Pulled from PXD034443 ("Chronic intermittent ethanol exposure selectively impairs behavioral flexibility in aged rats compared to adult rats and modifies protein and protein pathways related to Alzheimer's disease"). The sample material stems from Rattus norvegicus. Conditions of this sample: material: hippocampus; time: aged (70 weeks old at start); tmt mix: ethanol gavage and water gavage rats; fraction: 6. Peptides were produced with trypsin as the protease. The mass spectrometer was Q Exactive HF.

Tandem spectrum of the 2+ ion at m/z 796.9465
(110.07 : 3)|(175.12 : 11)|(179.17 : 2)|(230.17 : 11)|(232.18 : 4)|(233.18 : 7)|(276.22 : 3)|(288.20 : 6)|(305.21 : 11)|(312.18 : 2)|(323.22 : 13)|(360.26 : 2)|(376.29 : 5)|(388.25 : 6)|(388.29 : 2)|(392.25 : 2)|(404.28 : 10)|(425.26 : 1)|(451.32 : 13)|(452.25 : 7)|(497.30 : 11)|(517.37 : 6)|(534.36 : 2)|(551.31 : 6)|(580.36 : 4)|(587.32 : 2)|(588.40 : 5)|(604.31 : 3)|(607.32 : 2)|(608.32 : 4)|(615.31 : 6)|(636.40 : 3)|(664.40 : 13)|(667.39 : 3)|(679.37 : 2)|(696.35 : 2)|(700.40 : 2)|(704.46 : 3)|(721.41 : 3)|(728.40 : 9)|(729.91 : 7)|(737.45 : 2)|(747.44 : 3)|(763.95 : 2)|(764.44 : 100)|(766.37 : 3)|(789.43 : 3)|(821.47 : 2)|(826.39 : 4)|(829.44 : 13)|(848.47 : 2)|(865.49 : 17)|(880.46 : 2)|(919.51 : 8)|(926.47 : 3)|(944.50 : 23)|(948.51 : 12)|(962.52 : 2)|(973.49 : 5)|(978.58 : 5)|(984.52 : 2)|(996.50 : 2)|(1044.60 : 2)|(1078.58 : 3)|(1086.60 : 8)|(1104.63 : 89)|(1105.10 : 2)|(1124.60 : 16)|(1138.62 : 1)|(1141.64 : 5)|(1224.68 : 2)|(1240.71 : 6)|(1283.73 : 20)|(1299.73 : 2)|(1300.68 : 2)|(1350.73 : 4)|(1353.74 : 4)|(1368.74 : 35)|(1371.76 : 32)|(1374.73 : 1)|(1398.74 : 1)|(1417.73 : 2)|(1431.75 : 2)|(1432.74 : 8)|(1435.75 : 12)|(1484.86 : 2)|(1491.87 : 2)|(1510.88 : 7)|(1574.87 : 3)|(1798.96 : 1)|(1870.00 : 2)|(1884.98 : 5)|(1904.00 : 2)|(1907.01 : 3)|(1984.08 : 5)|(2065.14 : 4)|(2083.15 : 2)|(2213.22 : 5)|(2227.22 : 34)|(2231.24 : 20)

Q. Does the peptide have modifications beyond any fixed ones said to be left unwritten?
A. Yes. Mods: a TMTpro tag on the N-terminus, oxidation on M1 and a TMTpro tag on K8.

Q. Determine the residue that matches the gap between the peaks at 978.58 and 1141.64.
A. The spacing of 163.06 matches tyrosine (Y), whose residue mass is 163.06.

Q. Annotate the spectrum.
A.
305.21  cleaved tag
451.32  y1
452.25  b1
551.31  b2-CH4SO
580.36  y2
587.32  a2
615.31  b2
664.40  b3-CH4SO
667.39  y3
700.40  a3
728.40  b3
764.44  y4
829.44  b4
848.47  y5-NH3
865.49  y5
978.58  y6
1078.58  b7-CH4SO
1141.64  y7

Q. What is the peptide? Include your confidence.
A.
1. [TMTpro]-M[Oxidation]YLTPSEK[TMTpro] [firm, 99%]

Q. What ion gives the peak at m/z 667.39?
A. m/z 667.39, ion y3, the last 3 residues (SEK), charge 1+.